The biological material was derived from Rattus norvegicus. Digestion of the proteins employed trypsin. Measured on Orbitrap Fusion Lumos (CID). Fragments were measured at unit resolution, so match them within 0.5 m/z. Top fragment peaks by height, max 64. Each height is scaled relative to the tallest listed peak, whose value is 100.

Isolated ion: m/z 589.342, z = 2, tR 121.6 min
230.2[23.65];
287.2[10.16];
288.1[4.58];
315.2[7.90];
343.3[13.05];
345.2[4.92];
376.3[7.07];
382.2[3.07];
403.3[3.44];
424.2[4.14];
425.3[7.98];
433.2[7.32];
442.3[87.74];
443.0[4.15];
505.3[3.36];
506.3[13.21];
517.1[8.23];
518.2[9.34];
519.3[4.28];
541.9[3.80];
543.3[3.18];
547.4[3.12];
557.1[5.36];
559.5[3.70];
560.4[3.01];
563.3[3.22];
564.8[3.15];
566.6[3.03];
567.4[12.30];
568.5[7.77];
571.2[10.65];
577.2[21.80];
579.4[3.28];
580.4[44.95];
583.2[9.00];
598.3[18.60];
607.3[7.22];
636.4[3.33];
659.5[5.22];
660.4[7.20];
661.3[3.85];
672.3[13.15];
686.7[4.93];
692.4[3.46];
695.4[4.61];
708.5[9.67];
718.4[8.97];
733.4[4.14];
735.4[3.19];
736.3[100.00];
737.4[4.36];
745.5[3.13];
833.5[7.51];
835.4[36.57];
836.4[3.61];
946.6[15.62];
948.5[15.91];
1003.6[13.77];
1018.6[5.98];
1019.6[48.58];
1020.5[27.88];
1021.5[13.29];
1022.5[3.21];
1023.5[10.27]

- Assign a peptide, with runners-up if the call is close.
  * (tmt)-LYTEPLGR | firm

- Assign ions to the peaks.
  b4: 736.3
y4: 442.3
parent-H2O^2: 580.4
y7: 835.4
b6: 946.6
b7: 1003.6
b2: 506.3
y6: 672.3
b1: 343.3
y5: 571.2
b4-H2O: 718.4
y4-NH3: 425.3
a1: 315.2
b5: 833.5
b3: 607.3
y3: 345.2
b4 iso1: 737.4
y7 iso1: 836.4
a3: 579.4

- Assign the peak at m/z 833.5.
  Ion b5 is the peak at m/z 833.5: the first 5 residues (LYTEP), charge 1+.

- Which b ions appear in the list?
  b1, b2, b3, b4, b5, b6 and b7.

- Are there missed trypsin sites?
  None present.